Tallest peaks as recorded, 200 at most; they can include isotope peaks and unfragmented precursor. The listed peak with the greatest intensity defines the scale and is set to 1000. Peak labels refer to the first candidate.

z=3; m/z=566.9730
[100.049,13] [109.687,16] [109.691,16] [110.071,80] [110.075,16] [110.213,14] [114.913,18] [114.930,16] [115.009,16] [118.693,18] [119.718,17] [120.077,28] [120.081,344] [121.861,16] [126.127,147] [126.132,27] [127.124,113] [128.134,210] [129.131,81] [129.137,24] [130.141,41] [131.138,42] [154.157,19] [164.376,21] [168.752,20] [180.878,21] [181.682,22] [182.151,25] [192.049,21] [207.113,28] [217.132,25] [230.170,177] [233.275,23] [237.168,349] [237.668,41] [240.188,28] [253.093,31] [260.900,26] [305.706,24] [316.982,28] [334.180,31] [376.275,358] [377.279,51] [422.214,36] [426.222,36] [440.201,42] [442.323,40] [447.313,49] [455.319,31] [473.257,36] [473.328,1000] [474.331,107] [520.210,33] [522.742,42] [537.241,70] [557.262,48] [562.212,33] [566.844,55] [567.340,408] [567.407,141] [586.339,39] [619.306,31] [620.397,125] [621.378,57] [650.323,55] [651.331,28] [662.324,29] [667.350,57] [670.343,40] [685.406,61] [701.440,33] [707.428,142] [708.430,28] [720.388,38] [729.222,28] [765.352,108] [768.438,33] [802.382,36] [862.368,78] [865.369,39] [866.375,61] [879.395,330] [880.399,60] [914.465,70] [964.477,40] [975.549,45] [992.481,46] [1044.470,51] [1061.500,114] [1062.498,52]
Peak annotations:
473.328: y2
376.275: y1
237.168: y2 2+
120.081: immonium F
879.395: b8
128.134: reporter
230.170: cleaved tag
126.127: reporter
707.428: y4
620.397: y3
1061.500: b10-H2O
127.124: reporter
765.352: b7
474.331: y2 iso1
129.131: reporter
110.071: immonium H
862.368: b8-NH3
537.241: b5
880.399: b8 iso1
650.323: b6
1062.498: b10-H2O iso1
377.279: y1 iso1
992.481: b9
440.201: b8 2+
131.138: reporter
237.668: y2 2+ iso1
130.141: reporter
964.477: a9
422.214: b4
520.210: b5-NH3
253.093: internal-HD
455.319: y2-H2O
662.324: b12 2+
651.331: b6 iso1
708.430: y4 iso1
126.132: reporter
129.137: reporter
Candidate sequences:
  NGIHDLDNISFPK(tmt) [99%]
PTMs: a TMT 6/10/11-plex tag on K13; Precursor mass error: +1.9 ppm; Backbone bonds with an ion: 9 of 12; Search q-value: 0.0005; Neutral mass: 1697.897 Da

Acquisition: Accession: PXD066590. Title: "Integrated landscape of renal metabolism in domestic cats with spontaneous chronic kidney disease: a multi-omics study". Source species: Felis catus. Conditions of this sample: material: kidney medulla. The digest was prepared with trypsin. Instrument of acquisition: Orbitrap Fusion Lumos.